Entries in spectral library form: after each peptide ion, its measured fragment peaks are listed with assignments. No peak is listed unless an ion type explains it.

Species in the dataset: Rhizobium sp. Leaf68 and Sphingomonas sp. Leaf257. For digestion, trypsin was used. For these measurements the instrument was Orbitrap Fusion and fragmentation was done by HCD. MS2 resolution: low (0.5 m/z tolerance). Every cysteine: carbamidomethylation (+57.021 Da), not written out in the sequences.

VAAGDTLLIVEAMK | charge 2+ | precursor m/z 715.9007
129.0 | 16% y1-H2O
143.1 | 75% a2
147.1 | 9% y1
171.1 | 100% b2
242.2 | 18% b3
278.2 | 15% y2
349.2 | 17% y3
414.2 | 7% b5
460.2 | 7% y4-H2O
478.2 | 23% y4
577.3 | 42% y5
578.2 | 7% y5 13C
621.8 | 7% y12-H2O^2
690.4 | 52% y6
691.5 | 10% y6 13C
803.5 | 68% y7
804.5 | 19% y7 13C
916.6 | 30% y8
917.6 | 8% y8 13C
1017.7 | 24% y9
Confidence in the match: confident, 99%

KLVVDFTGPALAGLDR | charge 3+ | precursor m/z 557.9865
120.1 | 14% F immonium
157.1 | 5% y1-H2O
175.1 | 25% y1
273.2 | 7% y2-NH3
341.2 | 8% b3
403.2 | 7% y3
406.8 | 19% y8^2
421.9 | 7% b8-H2O^2
440.3 | 8% b4
460.2 | 99% y4
461.2 | 21% y4 13C
470.5 | 5% b9-H2O^2
479.2 | 6% b9^2
531.3 | 100% y5
532.3 | 24% y5 13C
555.4 | 14% b5
644.4 | 48% y6
645.3 | 18% y6 13C
702.4 | 11% b6
715.4 | 24% y7
716.4 | 12% y7 13C
785.5 | 6% b7-H2O
812.5 | 12% y8
842.5 | 7% b8-H2O
860.5 | 37% b8
861.5 | 14% b8 13C
869.5 | 7% y9
1028.6 | 21% b10
1029.6 | 13% b10 13C
Confidence in the match: confident, 99%

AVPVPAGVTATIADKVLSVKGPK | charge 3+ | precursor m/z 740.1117
129.1 | 5% y1-H2O
143.1 | 12% a2
171.1 | 4% b2
226.2 | 3% y2-H2O
244.2 | 3% y2
268.2 | 4% b3
301.1 | 4% y3
478.4 | 3% y9^2
618.3 | 95% y19^3
728.5 | 3% y7
764.6 | 9% y15^2
827.6 | 2% y8
842.6 | 18% y17^2
878.3 | 10% y18^2
926.8 | 100% y19^2
976.4 | 4% y20^2
1024.8 | 17% y21^2
Confidence in the match: confident, 99%

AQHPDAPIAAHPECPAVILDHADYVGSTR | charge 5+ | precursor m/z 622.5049
110.2 | 9% H immonium
136.1 | 31% Y immonium
319.1 | 9% b3-H2O
337.2 | 24% b3
359.2 | 19% b7^2
420.2 | 35% y4
503.3 | 20% y9^2
555.3 | 12% b11^2 or b16^3
560.8 | 21% y10^2
617.6 | 33% y11^2
620.4 | 17% b6
668.5 | 12% b13^2
673.9 | 46% y12^2
682.3 | 9% y6
723.8 | 47% y13^2
748.6 | 100% b14^2
797.5 | 18% y7
807.5 | 10% y15^2
810.0 | 9% b23^3
832.6 | 20% b16^2
868.4 | 21% y8
869.3 | 12% y8 13C
Confidence in the match: confident, 99%

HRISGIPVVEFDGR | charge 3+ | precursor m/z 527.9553
175.1 | 9% y1
232.2 | 47% y2
276.2 | 60% b5^2 or b2-H2O
332.8 | 28% b6^2
381.4 | 73% b7^2
430.9 | 23% b8^2
459.9 | 29% y8^2
494.3 | 30% y4 or b4
551.3 | 28% b5
552.3 | 8% b5 13C
623.3 | 50% y5
624.3 | 18% y5 13C
664.4 | 100% b6
665.4 | 32% b6 13C
722.4 | 95% y6
723.4 | 32% y6 13C
821.4 | 21% y7
822.4 | 10% y7 13C
860.5 | 16% b8
918.5 | 15% y8
Confidence in the match: confident, 99%